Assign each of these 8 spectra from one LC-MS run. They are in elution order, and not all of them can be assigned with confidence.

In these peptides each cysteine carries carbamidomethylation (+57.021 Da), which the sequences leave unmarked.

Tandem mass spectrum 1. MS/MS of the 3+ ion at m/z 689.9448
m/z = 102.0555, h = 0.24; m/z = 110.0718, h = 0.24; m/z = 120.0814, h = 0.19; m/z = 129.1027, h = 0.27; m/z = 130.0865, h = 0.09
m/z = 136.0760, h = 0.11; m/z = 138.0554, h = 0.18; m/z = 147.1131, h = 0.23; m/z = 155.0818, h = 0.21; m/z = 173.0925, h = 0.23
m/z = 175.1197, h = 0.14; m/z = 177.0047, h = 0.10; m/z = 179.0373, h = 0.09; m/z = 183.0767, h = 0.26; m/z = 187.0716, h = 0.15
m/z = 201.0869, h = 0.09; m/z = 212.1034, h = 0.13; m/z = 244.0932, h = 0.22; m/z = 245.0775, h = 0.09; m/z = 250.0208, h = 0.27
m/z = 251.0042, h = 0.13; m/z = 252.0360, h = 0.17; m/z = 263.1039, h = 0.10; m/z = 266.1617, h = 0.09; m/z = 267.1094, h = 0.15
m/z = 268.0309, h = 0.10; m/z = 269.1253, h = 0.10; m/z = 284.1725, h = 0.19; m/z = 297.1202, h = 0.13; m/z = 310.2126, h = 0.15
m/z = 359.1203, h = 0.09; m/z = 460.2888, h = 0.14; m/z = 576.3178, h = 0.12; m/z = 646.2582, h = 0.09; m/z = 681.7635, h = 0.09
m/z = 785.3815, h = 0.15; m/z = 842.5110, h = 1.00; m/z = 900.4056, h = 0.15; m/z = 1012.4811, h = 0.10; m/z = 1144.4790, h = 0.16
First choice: EAGGEDFAM(ox)DEDGDESIHK
Conf.: probable
Peak assignments:
m/z = 102.0555, h = 0.24, id = a_1; m/z = 110.0718, h = 0.24, id = H immonium; m/z = 120.0814, h = 0.19, id = F immonium; m/z = 129.1027, h = 0.27, id = y_1-H2O; m/z = 130.0865, h = 0.09, id = y_1-NH3
m/z = 136.0760, h = 0.11, id = none; m/z = 138.0554, h = 0.18, id = none; m/z = 147.1131, h = 0.23, id = y_1; m/z = 155.0818, h = 0.21, id = none; m/z = 173.0925, h = 0.23, id = a_2
m/z = 175.1197, h = 0.14, id = none; m/z = 177.0047, h = 0.10, id = none; m/z = 179.0373, h = 0.09, id = none; m/z = 183.0767, h = 0.26, id = b_2-H2O; m/z = 187.0716, h = 0.15, id = none
m/z = 201.0869, h = 0.09, id = b_2; m/z = 212.1034, h = 0.13, id = none; m/z = 244.0932, h = 0.22, id = int GGE; m/z = 245.0775, h = 0.09, id = none; m/z = 250.0208, h = 0.27, id = none
m/z = 251.0042, h = 0.13, id = none; m/z = 252.0360, h = 0.17, id = none; m/z = 263.1039, h = 0.10, id = none; m/z = 266.1617, h = 0.09, id = y_2-H2O; m/z = 267.1094, h = 0.15, id = none
m/z = 268.0309, h = 0.10, id = none; m/z = 269.1253, h = 0.10, id = none; m/z = 284.1725, h = 0.19, id = y_2; m/z = 297.1202, h = 0.13, id = b_4-H2O; m/z = 310.2126, h = 0.15, id = none
m/z = 359.1203, h = 0.09, id = int GGED; m/z = 460.2888, h = 0.14, id = none; m/z = 576.3178, h = 0.12, id = none; m/z = 646.2582, h = 0.09, id = y_11^2+; m/z = 681.7635, h = 0.09, id = none
m/z = 785.3815, h = 0.15, id = y_7; m/z = 842.5110, h = 1.00, id = none; m/z = 900.4056, h = 0.15, id = y_8; m/z = 1012.4811, h = 0.10, id = none; m/z = 1144.4790, h = 0.16, id = y_10

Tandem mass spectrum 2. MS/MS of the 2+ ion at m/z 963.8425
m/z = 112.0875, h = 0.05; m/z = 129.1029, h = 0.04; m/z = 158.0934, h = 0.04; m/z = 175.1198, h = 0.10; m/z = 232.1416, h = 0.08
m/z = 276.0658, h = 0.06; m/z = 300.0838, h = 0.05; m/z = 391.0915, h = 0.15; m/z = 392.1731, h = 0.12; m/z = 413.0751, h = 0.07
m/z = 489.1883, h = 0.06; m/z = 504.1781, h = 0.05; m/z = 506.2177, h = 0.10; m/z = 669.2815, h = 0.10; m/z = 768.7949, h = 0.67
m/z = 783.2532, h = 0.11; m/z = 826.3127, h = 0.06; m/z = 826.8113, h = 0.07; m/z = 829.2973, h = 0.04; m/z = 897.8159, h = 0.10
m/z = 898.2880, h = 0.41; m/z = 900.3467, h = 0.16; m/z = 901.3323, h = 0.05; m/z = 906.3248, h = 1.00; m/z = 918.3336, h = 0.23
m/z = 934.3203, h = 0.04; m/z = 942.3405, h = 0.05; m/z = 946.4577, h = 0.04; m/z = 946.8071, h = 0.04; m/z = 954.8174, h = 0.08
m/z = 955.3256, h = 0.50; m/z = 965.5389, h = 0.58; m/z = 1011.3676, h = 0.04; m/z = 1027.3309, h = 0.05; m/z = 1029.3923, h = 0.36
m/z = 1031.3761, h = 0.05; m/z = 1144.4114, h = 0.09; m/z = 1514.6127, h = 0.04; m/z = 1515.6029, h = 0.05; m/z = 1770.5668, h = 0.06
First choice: DCDLQEDEACYNCGR with a sodium ion in place of a proton (+21.982 Da) (unlocalised)
Conf.: probable
Peak assignments:
m/z = 112.0875, h = 0.05, id = R-NH3 immonium; m/z = 129.1029, h = 0.04, id = none; m/z = 158.0934, h = 0.04, id = y_1-NH3; m/z = 175.1198, h = 0.10, id = y_1; m/z = 232.1416, h = 0.08, id = y_2
m/z = 276.0658, h = 0.06, id = b_2; m/z = 300.0838, h = 0.05, id = none; m/z = 391.0915, h = 0.15, id = none; m/z = 392.1731, h = 0.12, id = y_3; m/z = 413.0751, h = 0.07, id = b_3
m/z = 489.1883, h = 0.06, id = y_4-NH3; m/z = 504.1781, h = 0.05, id = none; m/z = 506.2177, h = 0.10, id = y_4; m/z = 669.2815, h = 0.10, id = y_5; m/z = 768.7949, h = 0.67, id = none
m/z = 783.2532, h = 0.11, id = b_6; m/z = 826.3127, h = 0.06, id = y_13^2+; m/z = 826.8113, h = 0.07, id = y_13^2+ 13C; m/z = 829.2973, h = 0.04, id = none; m/z = 897.8159, h = 0.10, id = y_14-NH3^2+
m/z = 898.2880, h = 0.41, id = b_7; m/z = 900.3467, h = 0.16, id = y_7; m/z = 901.3323, h = 0.05, id = none; m/z = 906.3248, h = 1.00, id = y_14^2+; m/z = 918.3336, h = 0.23, id = none
m/z = 934.3203, h = 0.04, id = none; m/z = 942.3405, h = 0.05, id = none; m/z = 946.4577, h = 0.04, id = none; m/z = 946.8071, h = 0.04, id = none; m/z = 954.8174, h = 0.08, id = none
m/z = 955.3256, h = 0.50, id = parent-NH3^2+; m/z = 965.5389, h = 0.58, id = none; m/z = 1011.3676, h = 0.04, id = none; m/z = 1027.3309, h = 0.05, id = b_8; m/z = 1029.3923, h = 0.36, id = y_8
m/z = 1031.3761, h = 0.05, id = none; m/z = 1144.4114, h = 0.09, id = y_9; m/z = 1514.6127, h = 0.04, id = y_12; m/z = 1515.6029, h = 0.05, id = y_12 13C; m/z = 1770.5668, h = 0.06, id = none

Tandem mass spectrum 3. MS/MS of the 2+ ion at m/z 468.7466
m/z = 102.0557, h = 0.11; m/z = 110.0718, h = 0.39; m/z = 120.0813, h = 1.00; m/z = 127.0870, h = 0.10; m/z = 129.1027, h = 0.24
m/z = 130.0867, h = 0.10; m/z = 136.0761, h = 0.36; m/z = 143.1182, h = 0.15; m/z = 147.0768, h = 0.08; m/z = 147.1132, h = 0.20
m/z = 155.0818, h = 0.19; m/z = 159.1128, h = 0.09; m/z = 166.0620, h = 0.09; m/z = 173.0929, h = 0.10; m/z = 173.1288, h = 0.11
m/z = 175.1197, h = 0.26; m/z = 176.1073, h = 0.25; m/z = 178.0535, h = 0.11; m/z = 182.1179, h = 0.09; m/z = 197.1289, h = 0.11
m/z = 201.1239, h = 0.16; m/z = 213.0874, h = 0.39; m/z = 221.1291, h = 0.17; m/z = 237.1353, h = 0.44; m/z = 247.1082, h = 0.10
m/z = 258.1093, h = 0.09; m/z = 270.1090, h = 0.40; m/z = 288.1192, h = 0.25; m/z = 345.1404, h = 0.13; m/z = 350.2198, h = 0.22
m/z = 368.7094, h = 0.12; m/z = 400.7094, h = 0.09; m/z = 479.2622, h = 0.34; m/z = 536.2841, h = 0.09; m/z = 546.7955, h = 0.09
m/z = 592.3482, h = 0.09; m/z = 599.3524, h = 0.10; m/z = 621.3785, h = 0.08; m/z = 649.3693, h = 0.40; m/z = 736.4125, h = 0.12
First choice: VHIEIGPDG
Conf.: confident
Peak assignments:
m/z = 102.0557, h = 0.11, id = E immonium; m/z = 110.0718, h = 0.39, id = H immonium; m/z = 120.0813, h = 1.00, id = none; m/z = 127.0870, h = 0.10, id = none; m/z = 129.1027, h = 0.24, id = none
m/z = 130.0867, h = 0.10, id = none; m/z = 136.0761, h = 0.36, id = none; m/z = 143.1182, h = 0.15, id = none; m/z = 147.0768, h = 0.08, id = none; m/z = 147.1132, h = 0.20, id = none
m/z = 155.0818, h = 0.19, id = none; m/z = 159.1128, h = 0.09, id = none; m/z = 166.0620, h = 0.09, id = none; m/z = 173.0929, h = 0.10, id = none; m/z = 173.1288, h = 0.11, id = none
m/z = 175.1197, h = 0.26, id = none; m/z = 176.1073, h = 0.25, id = none; m/z = 178.0535, h = 0.11, id = none; m/z = 182.1179, h = 0.09, id = none; m/z = 197.1289, h = 0.11, id = none
m/z = 201.1239, h = 0.16, id = none; m/z = 213.0874, h = 0.39, id = none; m/z = 221.1291, h = 0.17, id = none; m/z = 237.1353, h = 0.44, id = b_2; m/z = 247.1082, h = 0.10, id = none
m/z = 258.1093, h = 0.09, id = none; m/z = 270.1090, h = 0.40, id = y_3-H2O; m/z = 288.1192, h = 0.25, id = y_3; m/z = 345.1404, h = 0.13, id = y_4; m/z = 350.2198, h = 0.22, id = b_3
m/z = 368.7094, h = 0.12, id = none; m/z = 400.7094, h = 0.09, id = none; m/z = 479.2622, h = 0.34, id = b_4; m/z = 536.2841, h = 0.09, id = none; m/z = 546.7955, h = 0.09, id = none
m/z = 592.3482, h = 0.09, id = b_5; m/z = 599.3524, h = 0.10, id = none; m/z = 621.3785, h = 0.08, id = a_6; m/z = 649.3693, h = 0.40, id = b_6; m/z = 736.4125, h = 0.12, id = none

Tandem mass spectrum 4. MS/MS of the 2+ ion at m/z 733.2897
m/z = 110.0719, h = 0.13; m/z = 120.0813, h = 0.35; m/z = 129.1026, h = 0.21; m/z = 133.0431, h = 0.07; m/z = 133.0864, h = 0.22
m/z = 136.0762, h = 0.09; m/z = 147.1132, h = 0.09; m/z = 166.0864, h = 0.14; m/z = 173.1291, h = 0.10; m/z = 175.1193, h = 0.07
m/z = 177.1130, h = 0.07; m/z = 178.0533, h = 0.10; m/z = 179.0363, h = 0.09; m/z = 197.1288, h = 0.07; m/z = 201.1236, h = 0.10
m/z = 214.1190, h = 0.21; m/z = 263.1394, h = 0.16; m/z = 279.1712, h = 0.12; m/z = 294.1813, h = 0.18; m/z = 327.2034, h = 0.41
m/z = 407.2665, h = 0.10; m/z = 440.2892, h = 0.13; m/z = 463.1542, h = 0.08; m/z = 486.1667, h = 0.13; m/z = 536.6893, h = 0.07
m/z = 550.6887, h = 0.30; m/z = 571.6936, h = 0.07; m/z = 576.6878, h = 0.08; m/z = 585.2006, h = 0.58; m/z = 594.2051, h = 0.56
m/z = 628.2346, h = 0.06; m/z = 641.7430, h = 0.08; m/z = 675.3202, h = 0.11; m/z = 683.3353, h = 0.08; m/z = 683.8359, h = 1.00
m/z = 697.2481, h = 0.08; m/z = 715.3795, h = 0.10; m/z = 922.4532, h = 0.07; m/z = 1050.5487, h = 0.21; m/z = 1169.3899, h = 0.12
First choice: FDCHHCNESLF
Conf.: confident
Peak assignments:
m/z = 110.0719, h = 0.13, id = H immonium; m/z = 120.0813, h = 0.35, id = F immonium; m/z = 129.1026, h = 0.21, id = none; m/z = 133.0431, h = 0.07, id = C(cam) immonium; m/z = 133.0864, h = 0.22, id = none
m/z = 136.0762, h = 0.09, id = none; m/z = 147.1132, h = 0.09, id = none; m/z = 166.0864, h = 0.14, id = y_1; m/z = 173.1291, h = 0.10, id = none; m/z = 175.1193, h = 0.07, id = none
m/z = 177.1130, h = 0.07, id = none; m/z = 178.0533, h = 0.10, id = none; m/z = 179.0363, h = 0.09, id = none; m/z = 197.1288, h = 0.07, id = none; m/z = 201.1236, h = 0.10, id = none
m/z = 214.1190, h = 0.21, id = none; m/z = 263.1394, h = 0.16, id = none; m/z = 279.1712, h = 0.12, id = y_2; m/z = 294.1813, h = 0.18, id = none; m/z = 327.2034, h = 0.41, id = none
m/z = 407.2665, h = 0.10, id = none; m/z = 440.2892, h = 0.13, id = none; m/z = 463.1542, h = 0.08, id = none; m/z = 486.1667, h = 0.13, id = b_7^2+; m/z = 536.6893, h = 0.07, id = none
m/z = 550.6887, h = 0.30, id = b_8^2+; m/z = 571.6936, h = 0.07, id = none; m/z = 576.6878, h = 0.08, id = none; m/z = 585.2006, h = 0.58, id = b_9-H2O^2+; m/z = 594.2051, h = 0.56, id = b_9^2+
m/z = 628.2346, h = 0.06, id = none; m/z = 641.7430, h = 0.08, id = b_10-H2O^2+; m/z = 675.3202, h = 0.11, id = none; m/z = 683.3353, h = 0.08, id = none; m/z = 683.8359, h = 1.00, id = none
m/z = 697.2481, h = 0.08, id = b_5; m/z = 715.3795, h = 0.10, id = none; m/z = 922.4532, h = 0.07, id = none; m/z = 1050.5487, h = 0.21, id = none; m/z = 1169.3899, h = 0.12, id = b_9-H2O

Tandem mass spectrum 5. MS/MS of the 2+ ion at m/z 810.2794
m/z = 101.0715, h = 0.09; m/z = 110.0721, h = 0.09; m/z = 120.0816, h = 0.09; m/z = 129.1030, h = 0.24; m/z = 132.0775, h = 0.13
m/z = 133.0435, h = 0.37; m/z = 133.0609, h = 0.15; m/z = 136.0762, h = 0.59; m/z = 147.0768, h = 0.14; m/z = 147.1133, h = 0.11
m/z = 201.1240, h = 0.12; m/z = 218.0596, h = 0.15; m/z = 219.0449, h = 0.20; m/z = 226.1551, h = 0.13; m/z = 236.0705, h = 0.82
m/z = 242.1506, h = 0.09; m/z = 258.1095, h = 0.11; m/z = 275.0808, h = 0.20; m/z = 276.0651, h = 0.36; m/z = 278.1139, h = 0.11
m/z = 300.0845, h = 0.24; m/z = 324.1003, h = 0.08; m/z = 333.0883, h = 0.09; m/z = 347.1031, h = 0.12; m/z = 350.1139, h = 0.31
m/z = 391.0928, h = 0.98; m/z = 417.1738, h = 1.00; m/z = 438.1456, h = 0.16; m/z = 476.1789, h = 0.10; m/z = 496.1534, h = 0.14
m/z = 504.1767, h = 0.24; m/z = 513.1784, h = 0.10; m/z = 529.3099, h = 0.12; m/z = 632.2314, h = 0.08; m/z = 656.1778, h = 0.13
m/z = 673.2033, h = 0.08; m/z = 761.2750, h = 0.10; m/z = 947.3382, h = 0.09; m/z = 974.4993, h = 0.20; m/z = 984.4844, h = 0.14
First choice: DCDLQEDACYNCG
Conf.: confident
Peak assignments:
m/z = 101.0715, h = 0.09, id = Q immonium; m/z = 110.0721, h = 0.09, id = none; m/z = 120.0816, h = 0.09, id = none; m/z = 129.1030, h = 0.24, id = none; m/z = 132.0775, h = 0.13, id = none
m/z = 133.0435, h = 0.37, id = C(cam) immonium; m/z = 133.0609, h = 0.15, id = none; m/z = 136.0762, h = 0.59, id = Y immonium; m/z = 147.0768, h = 0.14, id = none; m/z = 147.1133, h = 0.11, id = none
m/z = 201.1240, h = 0.12, id = none; m/z = 218.0596, h = 0.15, id = y_2-H2O; m/z = 219.0449, h = 0.20, id = none; m/z = 226.1551, h = 0.13, id = none; m/z = 236.0705, h = 0.82, id = y_2
m/z = 242.1506, h = 0.09, id = int LQ; m/z = 258.1095, h = 0.11, id = int QE; m/z = 275.0808, h = 0.20, id = int NC; m/z = 276.0651, h = 0.36, id = b_2; m/z = 278.1139, h = 0.11, id = int YN
m/z = 300.0845, h = 0.24, id = none; m/z = 324.1003, h = 0.08, id = int CY; m/z = 333.0883, h = 0.09, id = y_3-NH3; m/z = 347.1031, h = 0.12, id = int DAC; m/z = 350.1139, h = 0.31, id = y_3
m/z = 391.0928, h = 0.98, id = b_3; m/z = 417.1738, h = 1.00, id = none; m/z = 438.1456, h = 0.16, id = int CYN; m/z = 476.1789, h = 0.10, id = a_4; m/z = 496.1534, h = 0.14, id = y_4-NH3
m/z = 504.1767, h = 0.24, id = b_4; m/z = 513.1784, h = 0.10, id = y_4; m/z = 529.3099, h = 0.12, id = none; m/z = 632.2314, h = 0.08, id = b_5; m/z = 656.1778, h = 0.13, id = y_5-NH3
m/z = 673.2033, h = 0.08, id = y_5; m/z = 761.2750, h = 0.10, id = b_6; m/z = 947.3382, h = 0.09, id = b_8; m/z = 974.4993, h = 0.20, id = none; m/z = 984.4844, h = 0.14, id = none

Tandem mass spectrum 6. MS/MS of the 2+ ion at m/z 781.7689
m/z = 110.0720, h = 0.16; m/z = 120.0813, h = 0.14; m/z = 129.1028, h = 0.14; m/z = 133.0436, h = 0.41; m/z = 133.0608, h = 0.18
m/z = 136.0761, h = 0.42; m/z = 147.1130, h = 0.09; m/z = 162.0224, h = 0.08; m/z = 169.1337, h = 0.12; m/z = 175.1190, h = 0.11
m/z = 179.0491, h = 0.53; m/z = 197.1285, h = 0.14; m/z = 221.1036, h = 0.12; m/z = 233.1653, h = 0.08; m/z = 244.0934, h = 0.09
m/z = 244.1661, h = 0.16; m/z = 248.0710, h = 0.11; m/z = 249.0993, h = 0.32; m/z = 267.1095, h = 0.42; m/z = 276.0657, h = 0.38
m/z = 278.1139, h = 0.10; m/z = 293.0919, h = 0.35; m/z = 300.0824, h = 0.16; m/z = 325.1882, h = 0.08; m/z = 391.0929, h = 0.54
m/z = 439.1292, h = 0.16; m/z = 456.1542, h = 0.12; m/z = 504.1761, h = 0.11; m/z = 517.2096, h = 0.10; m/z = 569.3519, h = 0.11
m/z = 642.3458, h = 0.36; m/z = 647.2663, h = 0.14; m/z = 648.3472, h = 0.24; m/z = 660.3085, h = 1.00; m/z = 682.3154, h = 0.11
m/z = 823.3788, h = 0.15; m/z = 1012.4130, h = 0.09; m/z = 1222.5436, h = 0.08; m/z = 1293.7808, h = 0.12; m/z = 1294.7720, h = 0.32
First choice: DCDLQEDACYNC
Conf.: confident
Peak assignments:
m/z = 110.0720, h = 0.16, id = none; m/z = 120.0813, h = 0.14, id = none; m/z = 129.1028, h = 0.14, id = none; m/z = 133.0436, h = 0.41, id = C(cam) immonium; m/z = 133.0608, h = 0.18, id = none
m/z = 136.0761, h = 0.42, id = Y immonium; m/z = 147.1130, h = 0.09, id = none; m/z = 162.0224, h = 0.08, id = none; m/z = 169.1337, h = 0.12, id = none; m/z = 175.1190, h = 0.11, id = none
m/z = 179.0491, h = 0.53, id = y_1; m/z = 197.1285, h = 0.14, id = none; m/z = 221.1036, h = 0.12, id = none; m/z = 233.1653, h = 0.08, id = none; m/z = 244.0934, h = 0.09, id = none
m/z = 244.1661, h = 0.16, id = none; m/z = 248.0710, h = 0.11, id = a_2; m/z = 249.0993, h = 0.32, id = none; m/z = 267.1095, h = 0.42, id = none; m/z = 276.0657, h = 0.38, id = b_2
m/z = 278.1139, h = 0.10, id = none; m/z = 293.0919, h = 0.35, id = y_2; m/z = 300.0824, h = 0.16, id = none; m/z = 325.1882, h = 0.08, id = none; m/z = 391.0929, h = 0.54, id = b_3
m/z = 439.1292, h = 0.16, id = y_3-NH3; m/z = 456.1542, h = 0.12, id = y_3; m/z = 504.1761, h = 0.11, id = b_4; m/z = 517.2096, h = 0.10, id = int CDLQ; m/z = 569.3519, h = 0.11, id = none
m/z = 642.3458, h = 0.36, id = none; m/z = 647.2663, h = 0.14, id = none; m/z = 648.3472, h = 0.24, id = none; m/z = 660.3085, h = 1.00, id = none; m/z = 682.3154, h = 0.11, id = none
m/z = 823.3788, h = 0.15, id = none; m/z = 1012.4130, h = 0.09, id = none; m/z = 1222.5436, h = 0.08, id = none; m/z = 1293.7808, h = 0.12, id = none; m/z = 1294.7720, h = 0.32, id = none

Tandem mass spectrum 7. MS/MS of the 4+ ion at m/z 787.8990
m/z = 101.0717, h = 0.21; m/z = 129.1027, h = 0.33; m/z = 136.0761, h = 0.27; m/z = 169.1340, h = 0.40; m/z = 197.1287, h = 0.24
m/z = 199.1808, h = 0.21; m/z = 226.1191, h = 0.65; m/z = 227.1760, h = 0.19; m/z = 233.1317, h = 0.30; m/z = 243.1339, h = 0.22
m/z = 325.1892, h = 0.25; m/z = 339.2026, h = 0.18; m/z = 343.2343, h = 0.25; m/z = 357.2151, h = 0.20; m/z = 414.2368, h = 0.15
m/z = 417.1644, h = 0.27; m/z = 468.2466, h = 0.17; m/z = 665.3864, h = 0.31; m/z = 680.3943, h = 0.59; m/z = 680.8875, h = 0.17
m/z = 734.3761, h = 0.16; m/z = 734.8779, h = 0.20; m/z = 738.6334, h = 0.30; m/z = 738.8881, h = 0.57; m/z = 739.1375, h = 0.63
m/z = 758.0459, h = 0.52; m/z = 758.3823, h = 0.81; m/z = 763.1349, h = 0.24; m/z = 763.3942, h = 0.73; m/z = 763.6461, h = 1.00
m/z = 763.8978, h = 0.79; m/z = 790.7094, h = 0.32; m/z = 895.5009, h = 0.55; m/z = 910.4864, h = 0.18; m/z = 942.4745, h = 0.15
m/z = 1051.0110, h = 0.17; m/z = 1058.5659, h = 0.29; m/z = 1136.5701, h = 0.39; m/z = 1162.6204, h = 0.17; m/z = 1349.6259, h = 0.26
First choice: VPQLEIVPNSAEERLHS(ph)MKEGIHAQQK
Conf.: unlikely
Not ruled out: VPQLEIVPNS(ph)AEERLHSMKEGIHAQQK - unlikely
Peak assignments, taking the likeliest candidate:
m/z = 101.0717, h = 0.21, id = Q immonium; m/z = 129.1027, h = 0.33, id = y_1-H2O; m/z = 136.0761, h = 0.27, id = none; m/z = 169.1340, h = 0.40, id = a_2; m/z = 197.1287, h = 0.24, id = b_2
m/z = 199.1808, h = 0.21, id = none; m/z = 226.1191, h = 0.65, id = none; m/z = 227.1760, h = 0.19, id = none; m/z = 233.1317, h = 0.30, id = none; m/z = 243.1339, h = 0.22, id = none
m/z = 325.1892, h = 0.25, id = b_3; m/z = 339.2026, h = 0.18, id = int PQL; m/z = 343.2343, h = 0.25, id = none; m/z = 357.2151, h = 0.20, id = none; m/z = 414.2368, h = 0.15, id = none
m/z = 417.1644, h = 0.27, id = int SAEE; m/z = 468.2466, h = 0.17, id = int PQLE; m/z = 665.3864, h = 0.31, id = none; m/z = 680.3943, h = 0.59, id = b_6; m/z = 680.8875, h = 0.17, id = none
m/z = 734.3761, h = 0.16, id = none; m/z = 734.8779, h = 0.20, id = none; m/z = 738.6334, h = 0.30, id = none; m/z = 738.8881, h = 0.57, id = none; m/z = 739.1375, h = 0.63, id = none
m/z = 758.0459, h = 0.52, id = none; m/z = 758.3823, h = 0.81, id = none; m/z = 763.1349, h = 0.24, id = y_26^4+; m/z = 763.3942, h = 0.73, id = parent-H3PO4^4+; m/z = 763.6461, h = 1.00, id = parent-H3PO4^4+ 13C
m/z = 763.8978, h = 0.79, id = parent-H3PO4^4+ 13C2; m/z = 790.7094, h = 0.32, id = y_20^3+; m/z = 895.5009, h = 0.55, id = none; m/z = 910.4864, h = 0.18, id = y_8; m/z = 942.4745, h = 0.15, id = none
m/z = 1051.0110, h = 0.17, id = none; m/z = 1058.5659, h = 0.29, id = none; m/z = 1136.5701, h = 0.39, id = y_20-H3PO4^2+; m/z = 1162.6204, h = 0.17, id = none; m/z = 1349.6259, h = 0.26, id = none

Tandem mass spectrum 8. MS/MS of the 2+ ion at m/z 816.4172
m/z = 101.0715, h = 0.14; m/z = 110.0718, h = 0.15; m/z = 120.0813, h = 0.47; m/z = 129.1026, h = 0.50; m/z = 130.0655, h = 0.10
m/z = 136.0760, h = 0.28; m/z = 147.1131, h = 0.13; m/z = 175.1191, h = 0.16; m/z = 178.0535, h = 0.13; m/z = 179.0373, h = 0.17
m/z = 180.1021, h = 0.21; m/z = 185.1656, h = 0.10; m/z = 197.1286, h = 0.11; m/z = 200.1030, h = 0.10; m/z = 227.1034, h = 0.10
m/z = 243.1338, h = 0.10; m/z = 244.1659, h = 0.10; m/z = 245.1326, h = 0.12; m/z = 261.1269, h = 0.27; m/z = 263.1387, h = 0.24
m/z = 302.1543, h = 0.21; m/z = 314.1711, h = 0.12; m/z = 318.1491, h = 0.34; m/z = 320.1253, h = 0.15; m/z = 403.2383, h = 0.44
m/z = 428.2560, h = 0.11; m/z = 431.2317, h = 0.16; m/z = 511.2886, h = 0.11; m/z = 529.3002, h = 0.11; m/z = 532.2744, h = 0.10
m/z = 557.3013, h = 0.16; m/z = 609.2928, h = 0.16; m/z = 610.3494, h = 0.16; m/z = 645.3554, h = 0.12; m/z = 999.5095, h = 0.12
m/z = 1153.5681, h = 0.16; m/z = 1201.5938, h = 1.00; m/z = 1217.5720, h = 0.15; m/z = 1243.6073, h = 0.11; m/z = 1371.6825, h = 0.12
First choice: VEKAQ(deam)LEQSVEENK
Conf.: unlikely
Not ruled out: VEKAQLEQSVEEN(deam)K - unlikely; IM(ox)GIPEEEQMGLLR - unlikely
Peak assignments, taking the likeliest candidate:
m/z = 101.0715, h = 0.14, id = Q immonium; m/z = 110.0718, h = 0.15, id = none; m/z = 120.0813, h = 0.47, id = none; m/z = 129.1026, h = 0.50, id = y_1-H2O; m/z = 130.0655, h = 0.10, id = none
m/z = 136.0760, h = 0.28, id = none; m/z = 147.1131, h = 0.13, id = y_1; m/z = 175.1191, h = 0.16, id = none; m/z = 178.0535, h = 0.13, id = none; m/z = 179.0373, h = 0.17, id = none
m/z = 180.1021, h = 0.21, id = none; m/z = 185.1656, h = 0.10, id = none; m/z = 197.1286, h = 0.11, id = none; m/z = 200.1030, h = 0.10, id = none; m/z = 227.1034, h = 0.10, id = none
m/z = 243.1338, h = 0.10, id = none; m/z = 244.1659, h = 0.10, id = none; m/z = 245.1326, h = 0.12, id = none; m/z = 261.1269, h = 0.27, id = none; m/z = 263.1387, h = 0.24, id = none
m/z = 302.1543, h = 0.21, id = none; m/z = 314.1711, h = 0.12, id = none; m/z = 318.1491, h = 0.34, id = none; m/z = 320.1253, h = 0.15, id = none; m/z = 403.2383, h = 0.44, id = none
m/z = 428.2560, h = 0.11, id = b_4; m/z = 431.2317, h = 0.16, id = none; m/z = 511.2886, h = 0.11, id = none; m/z = 529.3002, h = 0.11, id = a_5; m/z = 532.2744, h = 0.10, id = none
m/z = 557.3013, h = 0.16, id = b_5; m/z = 609.2928, h = 0.16, id = none; m/z = 610.3494, h = 0.16, id = none; m/z = 645.3554, h = 0.12, id = none; m/z = 999.5095, h = 0.12, id = none
m/z = 1153.5681, h = 0.16, id = none; m/z = 1201.5938, h = 1.00, id = none; m/z = 1217.5720, h = 0.15, id = none; m/z = 1243.6073, h = 0.11, id = none; m/z = 1371.6825, h = 0.12, id = b_12

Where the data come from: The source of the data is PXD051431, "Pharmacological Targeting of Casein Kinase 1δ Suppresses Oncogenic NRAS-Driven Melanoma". The sample derives from Homo sapiens. Experimental condition: strain: SK-MEL-103; material: cells; treatment: bait: empty vector (FLAG-S); extract: tandem affinity purification (anti-FLAG then S-protein). The peptides come from proteins digested with trypsin. Precursors were fragmented using HCD; instrument: Q Exactive.